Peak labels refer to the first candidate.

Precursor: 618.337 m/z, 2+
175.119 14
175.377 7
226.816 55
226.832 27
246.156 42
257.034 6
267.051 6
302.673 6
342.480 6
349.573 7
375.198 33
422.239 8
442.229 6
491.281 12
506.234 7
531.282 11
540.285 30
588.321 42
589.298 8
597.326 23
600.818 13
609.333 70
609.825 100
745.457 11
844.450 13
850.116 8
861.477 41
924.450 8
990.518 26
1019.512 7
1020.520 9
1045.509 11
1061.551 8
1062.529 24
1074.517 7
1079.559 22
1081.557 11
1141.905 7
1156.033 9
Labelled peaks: y1 (175.119), y2 (246.156), y3 (375.198), y5 (589.298), b2 (491.281), b5 (861.477), b6 (990.518), b7 (1061.551), b7^2+ (531.282), b5-NH3 (844.450), b5-H2O^2+ (422.239), precursor-H2O^2+ (609.333), precursor-NH3^2+ (609.825)
ID: (+304.21)-ADRVDEAR
Match confidence: 95%
Monoisotopic mass: 1234.6591 Da
Explained intensity: 51%
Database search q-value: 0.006
Neutral mass: 1234.659 Da
Order taken from the database: A1-D2, V4-D5

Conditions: Protease used: trypsin. Data acquired on Orbitrap Fusion Lumos.